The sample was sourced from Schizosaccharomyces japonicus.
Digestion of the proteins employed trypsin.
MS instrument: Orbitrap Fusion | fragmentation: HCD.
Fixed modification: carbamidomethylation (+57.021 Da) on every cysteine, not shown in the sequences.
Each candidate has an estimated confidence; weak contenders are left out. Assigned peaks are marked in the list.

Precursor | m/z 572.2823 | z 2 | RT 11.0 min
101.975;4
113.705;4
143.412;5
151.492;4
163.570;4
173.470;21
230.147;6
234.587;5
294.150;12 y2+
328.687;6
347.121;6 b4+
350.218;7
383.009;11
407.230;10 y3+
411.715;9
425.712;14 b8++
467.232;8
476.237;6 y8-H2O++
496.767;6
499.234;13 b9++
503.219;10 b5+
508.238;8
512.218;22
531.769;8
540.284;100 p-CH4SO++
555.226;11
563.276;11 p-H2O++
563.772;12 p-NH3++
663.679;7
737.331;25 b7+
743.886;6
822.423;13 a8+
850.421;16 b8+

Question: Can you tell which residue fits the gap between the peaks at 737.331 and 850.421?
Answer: The difference is 113.090, which corresponds to leucine or isoleucine (L/I), residue mass 113.084.

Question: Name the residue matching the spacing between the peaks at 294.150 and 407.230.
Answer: Observed difference: 113.080. Matching residue: leucine or isoleucine (L/I). Residue mass: 113.084.

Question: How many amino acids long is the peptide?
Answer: The peptide has 10 residues.

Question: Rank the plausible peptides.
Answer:
1. SSGDRPHLM[Oxidation]K: secure, 98%

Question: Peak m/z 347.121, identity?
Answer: mz=347.121; ion=b4+; description=the first 4 residues (SSGD), charge 1+

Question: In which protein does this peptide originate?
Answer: 60S ribosomal protein L6 (rpl6, B6K4V2), residues 185 to 194.

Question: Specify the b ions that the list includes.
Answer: b4, b5, b7, b8 and b9.